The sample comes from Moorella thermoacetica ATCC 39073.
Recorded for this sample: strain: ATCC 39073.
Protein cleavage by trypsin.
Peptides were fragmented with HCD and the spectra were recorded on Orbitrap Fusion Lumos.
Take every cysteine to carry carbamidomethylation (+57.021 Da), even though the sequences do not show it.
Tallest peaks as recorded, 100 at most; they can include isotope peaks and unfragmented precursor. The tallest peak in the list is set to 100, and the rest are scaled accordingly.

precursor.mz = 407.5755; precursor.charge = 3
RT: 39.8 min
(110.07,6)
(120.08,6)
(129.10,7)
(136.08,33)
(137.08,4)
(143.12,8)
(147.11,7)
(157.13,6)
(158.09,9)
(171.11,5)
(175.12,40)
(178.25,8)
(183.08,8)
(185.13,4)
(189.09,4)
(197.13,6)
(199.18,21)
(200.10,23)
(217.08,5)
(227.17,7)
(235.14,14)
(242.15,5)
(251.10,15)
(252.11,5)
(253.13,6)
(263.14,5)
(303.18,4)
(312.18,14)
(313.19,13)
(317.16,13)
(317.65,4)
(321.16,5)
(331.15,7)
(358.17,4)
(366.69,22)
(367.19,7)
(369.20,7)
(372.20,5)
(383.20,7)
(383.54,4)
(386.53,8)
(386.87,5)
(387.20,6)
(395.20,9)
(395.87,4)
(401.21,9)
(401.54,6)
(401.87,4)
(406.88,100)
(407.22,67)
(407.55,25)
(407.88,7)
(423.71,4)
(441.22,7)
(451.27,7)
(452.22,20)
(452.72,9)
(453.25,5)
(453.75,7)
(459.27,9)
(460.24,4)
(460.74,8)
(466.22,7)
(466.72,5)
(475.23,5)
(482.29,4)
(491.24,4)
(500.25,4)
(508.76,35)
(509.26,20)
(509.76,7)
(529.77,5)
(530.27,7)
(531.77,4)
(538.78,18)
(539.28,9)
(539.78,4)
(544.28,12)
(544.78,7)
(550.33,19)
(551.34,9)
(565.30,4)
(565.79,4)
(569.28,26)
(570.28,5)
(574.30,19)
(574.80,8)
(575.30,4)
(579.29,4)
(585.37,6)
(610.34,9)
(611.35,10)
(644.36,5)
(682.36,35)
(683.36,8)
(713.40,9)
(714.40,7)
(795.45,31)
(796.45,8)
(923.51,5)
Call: ILAQIIQEHR (firm, 99%)
Error: +0.8 ppm | Explained intensity: 22% | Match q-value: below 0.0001 | From protein: Selenocysteine-specific elongation factor (selB, Q46455) | Residues: 382-391
Fragment ions:
- y1, 175.12
- y5, 682.36
- y6, 795.45
- y4, 569.28
- a2, 199.18
- y2, 312.18
- int. LAQ, 313.19
- y1-17, 158.09
- y5 13C, 683.36
- y6 13C, 796.45
- y3, 441.22
- y7-17^2, 453.75
- b2, 227.17
- Imm-H, 110.07
- y7-18^2, 453.25
- y4 13C, 570.28
- y7, 923.51